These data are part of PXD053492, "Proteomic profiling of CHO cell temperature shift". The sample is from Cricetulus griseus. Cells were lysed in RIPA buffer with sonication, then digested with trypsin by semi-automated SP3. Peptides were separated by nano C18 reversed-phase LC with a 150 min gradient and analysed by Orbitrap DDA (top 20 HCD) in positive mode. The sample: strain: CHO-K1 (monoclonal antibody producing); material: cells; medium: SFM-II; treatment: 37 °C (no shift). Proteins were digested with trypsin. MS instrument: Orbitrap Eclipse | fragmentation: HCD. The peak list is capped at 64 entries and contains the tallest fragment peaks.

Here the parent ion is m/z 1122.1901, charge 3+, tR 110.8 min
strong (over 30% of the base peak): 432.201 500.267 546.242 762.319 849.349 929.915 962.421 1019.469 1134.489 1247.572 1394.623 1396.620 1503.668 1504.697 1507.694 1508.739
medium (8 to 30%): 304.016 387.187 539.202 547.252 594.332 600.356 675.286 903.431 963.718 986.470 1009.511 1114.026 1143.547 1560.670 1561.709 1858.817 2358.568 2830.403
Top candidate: LVSEAVGKDEDSASDGPAEIFLDGLSSENPC(+57.02)R
ID confidence: 0.90
Modifications: carbamidomethylation on C31
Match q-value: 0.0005
Neutral mass: 3363.548 Da
What each peak is:
ion	m/z
y7	849.35
y12	1394.62
y10	1134.49
y9	1019.47
y3	432.20
y11	1247.57
y6	762.32
y4	546.24
y13	1507.69
y8	962.42
b5	500.27
b15	1503.67
b11	1143.55
y5	675.29
VSEA internal	387.19